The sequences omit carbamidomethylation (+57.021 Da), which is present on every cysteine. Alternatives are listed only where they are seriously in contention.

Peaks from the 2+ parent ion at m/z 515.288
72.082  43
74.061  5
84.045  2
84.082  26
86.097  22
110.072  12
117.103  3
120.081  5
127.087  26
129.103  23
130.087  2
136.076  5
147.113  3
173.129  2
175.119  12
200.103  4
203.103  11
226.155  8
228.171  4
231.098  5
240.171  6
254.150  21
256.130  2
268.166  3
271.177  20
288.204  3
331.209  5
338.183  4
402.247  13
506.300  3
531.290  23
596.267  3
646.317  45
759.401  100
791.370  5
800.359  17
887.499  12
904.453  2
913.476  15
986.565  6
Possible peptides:
1. VK(+43.01)LDEAGVR (confidence 0.75)
2. (+43.01)-VKLDEAGVR (confidence 0.10)
3. anything else (confidence 0.15)
From protein: Succinate--CoA ligase [ADP-forming] subunit alpha (sucD, A0A4Q4AFZ1) | Precursor neutral mass: 1028.561 Da
Ion assignments, assuming the first: 175.119 y1, 331.209 y3, 402.247 y4, 531.290 y5, 646.317 y6, 759.401 y7, 271.177 b2, 913.476 y8-NH3, 254.150 b2-NH3, 72.082 immonium V, 84.045 immonium E-H2O, 86.097 immonium L/I

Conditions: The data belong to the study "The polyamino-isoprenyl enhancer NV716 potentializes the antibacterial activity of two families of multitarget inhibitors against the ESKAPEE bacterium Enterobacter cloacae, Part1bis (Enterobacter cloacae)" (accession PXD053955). The origin of the sample is Enterobacter cloacae. Sample details: strain: ATCC 23355; material: cell lysate; extract: streptavidin enrichment of click-labelled proteins. The proteins were cleaved with trypsin. Mass spectrometer used: Q Exactive Plus. These are deconvoluted peaks, so an ion of higher charge, the precursor included, can appear at its 1+ m/z.